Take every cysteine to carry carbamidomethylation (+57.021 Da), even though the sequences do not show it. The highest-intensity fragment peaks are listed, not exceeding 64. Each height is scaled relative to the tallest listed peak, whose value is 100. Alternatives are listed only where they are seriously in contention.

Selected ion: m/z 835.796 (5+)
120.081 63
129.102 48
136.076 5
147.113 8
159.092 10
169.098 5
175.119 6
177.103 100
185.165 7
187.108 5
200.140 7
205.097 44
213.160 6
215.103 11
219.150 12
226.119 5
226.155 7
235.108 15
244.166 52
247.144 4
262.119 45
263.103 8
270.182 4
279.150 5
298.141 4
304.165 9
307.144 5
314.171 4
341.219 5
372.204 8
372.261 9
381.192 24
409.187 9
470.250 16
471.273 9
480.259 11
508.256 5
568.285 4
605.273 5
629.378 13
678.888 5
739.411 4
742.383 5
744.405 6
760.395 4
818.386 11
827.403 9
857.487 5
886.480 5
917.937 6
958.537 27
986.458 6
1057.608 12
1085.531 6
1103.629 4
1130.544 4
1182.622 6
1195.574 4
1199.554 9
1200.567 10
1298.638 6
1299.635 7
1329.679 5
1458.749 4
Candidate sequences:
- GFGFVDFNSEEDAKAAKEAM[+15.9949]EDGEIDGNKVTLDWAKPK, probability 0.90
PTMs: oxidation on M20
Theoretical neutral mass: 4173.9477 Da
Share of listed intensity explained: 72%
Source protein: Nucleolin (NCL, P19338)
Measured neutral mass: 4173.944 Da
Assigned peaks:
120.081  imm F
129.102  y1-H2O+
147.113  y1+
159.092  imm W
177.103  a2+
187.108  internal VD-CO
200.140  internal AK
205.097  b2+
215.103  internal VD
219.150  internal FV-CO
226.155  y2-H2O+
235.108  internal DF-CO
244.166  y2+
247.144  internal FV
262.119  b3+
263.103  internal DF
304.165  internal GFV
372.261  y3+
381.192  a4+
409.187  b4+
480.259  a5+
508.256  b5+
629.378  y5+
678.888  y12++
744.405  y6+
857.487  y7+
958.537  y8+
1057.608  y9+

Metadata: The sample is from Homo sapiens. Experimental condition: clinical group: histologically normal; time: fetal; material: liver; extract: basic reversed-phase peptide fractionation; method: basic reversed-phase fractionation, LTQ Orbitrap Elite; fraction: 23. Proteins were subjected to digestion with trypsin. How were the ions fragmented? By HCD.